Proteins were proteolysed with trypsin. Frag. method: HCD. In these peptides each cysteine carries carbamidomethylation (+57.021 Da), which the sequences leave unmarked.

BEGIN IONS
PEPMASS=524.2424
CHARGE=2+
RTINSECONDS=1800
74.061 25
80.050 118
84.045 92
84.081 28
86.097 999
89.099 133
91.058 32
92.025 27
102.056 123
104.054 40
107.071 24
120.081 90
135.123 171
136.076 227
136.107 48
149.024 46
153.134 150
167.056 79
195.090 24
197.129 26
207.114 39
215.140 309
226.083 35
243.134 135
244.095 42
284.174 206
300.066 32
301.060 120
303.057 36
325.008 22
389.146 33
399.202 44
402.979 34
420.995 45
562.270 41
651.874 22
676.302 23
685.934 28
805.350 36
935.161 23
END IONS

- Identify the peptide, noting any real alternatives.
  LEENYDMK(+6) 99%

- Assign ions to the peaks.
  153.134,y1
284.174,y2
399.202,y3
562.270,y4
676.302,y5
805.350,y6
243.134,b2
135.123,y1-18
136.107,y1-17
215.140,a2
226.083,int EN-18
244.095,int EN
84.045,imm(E-18)
86.097,imm(L/I)
102.056,imm(E)
104.054,imm(M)
136.076,imm(Y)

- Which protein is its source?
  SPI3C (Serpinb6c, Q8VHQ0), residues 285 to 292 (shared; other genes: 1).

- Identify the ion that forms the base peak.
  The peak at m/z 86.097 is imm(L/I): the immonium ion of leucine or isoleucine.

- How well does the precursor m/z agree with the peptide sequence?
  We calculate m/z 524.2416, so the error is +1.6 ppm.